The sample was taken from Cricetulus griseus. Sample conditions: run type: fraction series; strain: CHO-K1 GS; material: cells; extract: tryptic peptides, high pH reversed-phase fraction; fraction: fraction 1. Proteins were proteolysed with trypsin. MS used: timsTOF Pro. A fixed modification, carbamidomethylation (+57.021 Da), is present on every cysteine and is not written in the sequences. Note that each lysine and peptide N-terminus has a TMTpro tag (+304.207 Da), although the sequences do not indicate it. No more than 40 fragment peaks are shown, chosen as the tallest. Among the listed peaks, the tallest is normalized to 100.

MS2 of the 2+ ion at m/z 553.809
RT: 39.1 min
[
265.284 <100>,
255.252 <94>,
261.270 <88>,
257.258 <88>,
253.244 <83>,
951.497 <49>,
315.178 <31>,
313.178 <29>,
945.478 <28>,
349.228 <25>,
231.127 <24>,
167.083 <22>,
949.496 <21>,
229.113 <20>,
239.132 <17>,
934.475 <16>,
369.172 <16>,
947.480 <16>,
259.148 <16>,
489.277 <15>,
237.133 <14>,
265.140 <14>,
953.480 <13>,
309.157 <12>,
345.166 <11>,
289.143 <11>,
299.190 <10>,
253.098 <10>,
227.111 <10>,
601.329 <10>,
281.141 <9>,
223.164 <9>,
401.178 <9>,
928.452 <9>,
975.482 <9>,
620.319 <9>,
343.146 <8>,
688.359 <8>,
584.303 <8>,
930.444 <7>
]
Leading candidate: NSPSELR
Certainty: probable, 90%
Mods: only the fixed ones | Matched intensity: 2% | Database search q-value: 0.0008 | Observed mass: 1105.603 Da | Order not shown by the fragments: P3-R7
What each peak is: y5-NH3 584.30, y5 601.33, y6 688.36